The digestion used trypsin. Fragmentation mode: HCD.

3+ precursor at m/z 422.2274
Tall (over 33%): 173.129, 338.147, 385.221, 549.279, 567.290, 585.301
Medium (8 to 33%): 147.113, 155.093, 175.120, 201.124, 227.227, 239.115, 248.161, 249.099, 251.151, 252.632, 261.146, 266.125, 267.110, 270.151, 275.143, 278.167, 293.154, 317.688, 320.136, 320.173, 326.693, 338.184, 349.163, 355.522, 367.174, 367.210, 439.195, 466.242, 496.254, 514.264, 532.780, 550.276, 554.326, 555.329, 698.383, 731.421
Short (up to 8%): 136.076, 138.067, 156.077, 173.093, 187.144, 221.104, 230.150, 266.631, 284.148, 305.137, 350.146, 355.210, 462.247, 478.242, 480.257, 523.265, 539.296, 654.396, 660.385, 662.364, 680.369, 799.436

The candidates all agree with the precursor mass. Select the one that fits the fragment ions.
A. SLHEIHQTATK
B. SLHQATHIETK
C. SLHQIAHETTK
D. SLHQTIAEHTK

Select D (SLHQTIAEHTK). For the b and y ions, the match counts are 5 for A, 7 for B, 8 for C and 15 for D.

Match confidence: 0.99
Annotation:
147.113: y_1
173.129: a_2
201.124: b_2
221.104: HT-H2O internal
230.150: y_2-H2O
239.115: HT internal
248.161: y_2
249.099: EH-H2O internal
251.151: LH internal
266.125: HQ internal
267.110: EH internal
275.143: b_5-H2O²⁺
284.148: b_5²⁺
293.154: y_5²⁺
320.136: AEH-H2O internal
320.173: b_3-H2O
338.147: AEH internal
338.184: b_3
349.163: HQT-H2O internal
355.522: y_9³⁺
367.174: HQT internal
367.210: y_3-H2O
385.221: y_3
439.195: AEHT internal
466.242: b_4
480.257: LHQT internal
496.254: y_4-H2O
514.264: y_4
532.780: y_9²⁺
539.296: a_5
549.279: b_5-H2O
567.290: b_5
585.301: y_5
662.364: b_6-H2O
680.369: b_6
698.383: y_6
799.436: y_7